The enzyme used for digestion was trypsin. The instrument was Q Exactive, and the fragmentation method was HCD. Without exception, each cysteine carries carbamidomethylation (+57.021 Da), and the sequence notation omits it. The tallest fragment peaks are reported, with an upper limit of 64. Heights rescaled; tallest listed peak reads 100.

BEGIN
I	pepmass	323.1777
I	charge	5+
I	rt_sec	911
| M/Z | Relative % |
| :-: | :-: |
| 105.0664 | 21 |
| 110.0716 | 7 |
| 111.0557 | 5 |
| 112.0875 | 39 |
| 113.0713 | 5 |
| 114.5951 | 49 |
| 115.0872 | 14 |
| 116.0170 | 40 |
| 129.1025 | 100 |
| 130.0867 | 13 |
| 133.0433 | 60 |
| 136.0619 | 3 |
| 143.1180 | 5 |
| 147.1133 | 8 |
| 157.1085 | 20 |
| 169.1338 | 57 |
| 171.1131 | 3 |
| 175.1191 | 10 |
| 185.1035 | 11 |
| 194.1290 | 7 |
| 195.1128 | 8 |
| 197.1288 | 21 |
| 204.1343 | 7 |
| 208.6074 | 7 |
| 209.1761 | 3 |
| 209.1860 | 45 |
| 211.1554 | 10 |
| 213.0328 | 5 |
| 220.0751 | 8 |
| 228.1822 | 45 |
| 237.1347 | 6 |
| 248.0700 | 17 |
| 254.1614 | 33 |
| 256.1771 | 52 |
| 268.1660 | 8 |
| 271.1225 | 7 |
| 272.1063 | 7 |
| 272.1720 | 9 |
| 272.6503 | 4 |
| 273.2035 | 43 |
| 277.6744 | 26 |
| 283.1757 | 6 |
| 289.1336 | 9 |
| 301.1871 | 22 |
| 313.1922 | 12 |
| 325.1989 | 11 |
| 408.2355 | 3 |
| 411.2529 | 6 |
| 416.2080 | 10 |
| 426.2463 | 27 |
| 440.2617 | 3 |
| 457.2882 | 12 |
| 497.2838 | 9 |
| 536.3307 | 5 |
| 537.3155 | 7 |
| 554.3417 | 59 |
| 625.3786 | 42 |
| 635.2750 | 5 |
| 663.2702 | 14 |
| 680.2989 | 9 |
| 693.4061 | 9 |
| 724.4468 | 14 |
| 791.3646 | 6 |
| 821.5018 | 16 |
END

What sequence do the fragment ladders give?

Charge 5+ and m/z 323.1777 put the neutral mass of the precursor at 1610.852 Da.

y ions: C-terminus first, starting mass water plus a proton (19.018):
y1 147.1133: +128.0955 = K
y2 204.1343: +57.0210 = G
y3 301.1871: +97.0528 = P
y4 457.2882: +156.1011 = R
y5 554.3417: +97.0535 = P
y6 625.3786: +71.0369 = A
y7 724.4468: +99.0682 = V
y8 821.5018: +97.0550 = P
From: last y ion; to: whole peptide (MH+); difference: 790.36 = residues left unassigned

b ions read from the N-terminal end; the starting point is a proton (1.007):
b2 256.1771: +255.1698 = a gap consistent with R + V
b3 416.2080: +160.0309 = C(+57.02)
b5 663.2702: +247.0622 = a gap consistent with C(+57.02) + S
b6 791.3646: +128.0944 = K

The steps fix [255.1698 Da]C[247.0622 Da]KPVAPRPGK, where a mass stands for residues that they leave open.

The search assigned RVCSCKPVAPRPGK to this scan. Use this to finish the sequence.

RV accounts for the 255.1698 gap (calc. 255.170).
SC[+57.0215] accounts for the 247.0622 gap (calc. 247.063).
Calculated mass 1610.850 Da; observed 1610.852 Da.

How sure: secure, 99%
Matched peaks:
m/z 147.1133: y1
m/z 204.1343: y2
m/z 301.1871: y3
m/z 457.2882: y4
m/z 554.3417: y5
m/z 277.6744: y5^2
m/z 625.3786: y6
m/z 313.1922: y6^2
m/z 724.4468: y7
m/z 821.5018: y8
m/z 411.2529: y8^2
m/z 256.1771: b2
m/z 416.2080: b3
m/z 208.6074: b3^2
m/z 663.2702: b5
m/z 791.3646: b6
m/z 129.1025: y1-H2O
m/z 130.0867: y1-NH3
m/z 283.1757: y3-H2O
m/z 440.2617: y4-NH3
m/z 537.3155: y5-NH3
m/z 228.1822: a2
m/z 635.2750: a5
m/z 268.1660: int(PVA)
m/z 325.1989: int(APR)
m/z 408.2355: int(PRPG)
m/z 112.0875: immonium R-NH3
m/z 133.0433: immonium C(cam)